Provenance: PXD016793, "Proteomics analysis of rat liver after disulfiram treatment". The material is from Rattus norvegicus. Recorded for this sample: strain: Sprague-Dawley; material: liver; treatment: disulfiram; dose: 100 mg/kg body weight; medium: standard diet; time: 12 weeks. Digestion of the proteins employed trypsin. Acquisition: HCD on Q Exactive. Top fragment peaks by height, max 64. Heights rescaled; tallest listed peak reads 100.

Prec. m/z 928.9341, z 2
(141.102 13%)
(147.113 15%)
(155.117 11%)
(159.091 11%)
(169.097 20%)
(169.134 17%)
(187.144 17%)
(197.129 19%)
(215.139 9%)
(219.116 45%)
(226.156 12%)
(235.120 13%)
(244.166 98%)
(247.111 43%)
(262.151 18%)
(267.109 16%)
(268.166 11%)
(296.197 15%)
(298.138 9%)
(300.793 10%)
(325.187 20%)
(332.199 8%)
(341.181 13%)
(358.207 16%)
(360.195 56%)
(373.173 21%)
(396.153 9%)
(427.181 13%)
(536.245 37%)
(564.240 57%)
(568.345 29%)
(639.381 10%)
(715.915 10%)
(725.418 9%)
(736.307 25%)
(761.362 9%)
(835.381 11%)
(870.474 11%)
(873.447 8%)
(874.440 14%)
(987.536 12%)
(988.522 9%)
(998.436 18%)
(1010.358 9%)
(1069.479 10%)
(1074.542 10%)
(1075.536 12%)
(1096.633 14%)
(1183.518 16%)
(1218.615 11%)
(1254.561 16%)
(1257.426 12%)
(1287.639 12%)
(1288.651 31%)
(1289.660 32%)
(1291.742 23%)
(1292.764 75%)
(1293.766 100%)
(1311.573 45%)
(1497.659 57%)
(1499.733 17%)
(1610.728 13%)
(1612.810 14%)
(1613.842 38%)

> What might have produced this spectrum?
* M[Oxidation]VIWGANAYVTEEDSR - high

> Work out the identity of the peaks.
159.09 immonium W, 219.12 a2, 247.11 b2, 262.15 y2, 296.20 b3-CH4SO, 332.20 a3, 360.20 b3, 736.31 y6, 835.38 y7, 998.44 y8, 1069.48 y9, 1183.52 y10, 1254.56 y11, 1287.64 b12-CH4SO, 1311.57 y12, 1497.66 y13, 1610.73 y14

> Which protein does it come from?
Biphenyl hydrolase like (Bphl, F7FBS0), residues 159 to 174.

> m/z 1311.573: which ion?
Peak m/z 1311.573 -> y12: the last 12 residues (GANAYVTEEDSR), charge 1+.

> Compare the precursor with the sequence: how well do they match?
Theory gives m/z 928.9278; the error is then +6.8 ppm.